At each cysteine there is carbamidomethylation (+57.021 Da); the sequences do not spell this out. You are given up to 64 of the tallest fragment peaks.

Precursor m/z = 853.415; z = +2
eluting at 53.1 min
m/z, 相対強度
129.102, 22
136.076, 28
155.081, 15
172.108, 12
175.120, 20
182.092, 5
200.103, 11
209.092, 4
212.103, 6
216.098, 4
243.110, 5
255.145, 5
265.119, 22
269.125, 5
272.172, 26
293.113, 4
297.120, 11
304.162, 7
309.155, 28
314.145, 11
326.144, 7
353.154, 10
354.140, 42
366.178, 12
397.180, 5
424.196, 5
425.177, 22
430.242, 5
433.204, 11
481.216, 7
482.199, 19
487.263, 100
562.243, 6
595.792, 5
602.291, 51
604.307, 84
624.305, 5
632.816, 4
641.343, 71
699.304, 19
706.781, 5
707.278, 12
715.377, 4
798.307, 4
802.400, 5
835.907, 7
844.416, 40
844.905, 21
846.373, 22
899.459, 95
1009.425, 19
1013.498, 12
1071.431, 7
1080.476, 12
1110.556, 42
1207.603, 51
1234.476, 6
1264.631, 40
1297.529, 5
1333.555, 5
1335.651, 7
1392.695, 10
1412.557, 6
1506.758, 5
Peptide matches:
- QAGGGAGPPNPSLN(deam)GSAPR (99%)
Matched intensity: 73% | Bonds covered: 15 of 18 | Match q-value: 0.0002 | Species: Mus musculus | Order not fixed by the main ion series: Q1-A2, S16-A17
Peak assignments: 155.08 int. GP, 172.11 a2, 175.12 y1, 182.09 b2-H2O, 200.10 b2, 212.10 int. PN, 216.10 int. GSA, 243.11 int. AGGG, 255.15 y2-NH3, 272.17 y2, 297.12 b4-NH3, 309.16 int. PPN, 314.15 b4, 353.15 b5-H2O, 354.14 b5-NH3, 366.18 int. GPPN, 424.20 b6-H2O, 425.18 b6-NH3, 430.24 y4, 481.22 b7-H2O, 482.20 b7-NH3, 487.26 y5, 595.79 y12-NH3²⁺, 602.29 y6, 604.31 y12²⁺, 624.31 y13-NH3²⁺, 632.82 y13²⁺, 715.38 y7, 802.40 y8, 844.42 p-H2O²⁺, 844.91 p-NH3²⁺, 899.46 y9, 1013.50 y10, 1110.56 y11, 1207.60 y12, 1264.63 y13, 1335.65 y14, 1392.70 y15, 1506.76 y17

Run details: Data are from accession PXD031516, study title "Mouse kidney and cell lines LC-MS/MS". The sample analysed here came from Mus musculus. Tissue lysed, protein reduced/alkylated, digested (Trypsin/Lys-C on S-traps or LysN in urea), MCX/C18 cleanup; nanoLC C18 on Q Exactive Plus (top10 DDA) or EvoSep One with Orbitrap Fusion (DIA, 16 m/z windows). Experimental condition: genotype: wild type. Digestion: trypsin. Ions fragmented via HCD.